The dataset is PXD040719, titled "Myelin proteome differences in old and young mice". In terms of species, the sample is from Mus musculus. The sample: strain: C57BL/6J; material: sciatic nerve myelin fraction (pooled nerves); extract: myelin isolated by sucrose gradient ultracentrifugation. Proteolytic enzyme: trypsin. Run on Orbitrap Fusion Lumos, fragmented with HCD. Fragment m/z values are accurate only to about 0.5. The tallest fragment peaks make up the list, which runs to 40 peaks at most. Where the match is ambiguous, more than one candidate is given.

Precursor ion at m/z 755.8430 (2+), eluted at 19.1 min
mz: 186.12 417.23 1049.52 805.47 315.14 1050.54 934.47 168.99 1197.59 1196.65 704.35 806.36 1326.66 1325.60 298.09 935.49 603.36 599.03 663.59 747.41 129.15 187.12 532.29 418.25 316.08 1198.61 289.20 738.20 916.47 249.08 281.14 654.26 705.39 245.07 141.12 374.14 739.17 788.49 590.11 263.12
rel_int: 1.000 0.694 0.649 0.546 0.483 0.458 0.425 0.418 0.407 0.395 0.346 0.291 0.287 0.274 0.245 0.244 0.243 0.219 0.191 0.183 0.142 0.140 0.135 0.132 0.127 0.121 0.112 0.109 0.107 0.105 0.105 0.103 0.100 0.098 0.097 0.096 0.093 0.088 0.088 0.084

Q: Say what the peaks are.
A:
y1-H2O	129.15
b2-NH3	168.99
b2	186.12
b3-NH3	298.09
b3	315.14
y3	417.23
y3 iso1	418.25
y4	532.29
y10(2+)	599.03
y5	603.36
y11-H2O(2+)	654.26
y11(2+)	663.59
y6	704.35
y6 iso1	705.39
y7-NH3	788.49
y7	805.47
y7 iso1	806.36
y8-H2O	916.47
y8	934.47
y8 iso1	935.49
y9	1049.52
y9 iso1	1050.54
y10	1196.65
y11	1325.60

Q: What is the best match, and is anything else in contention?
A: {"GQEFDETTADNRK": "99%"}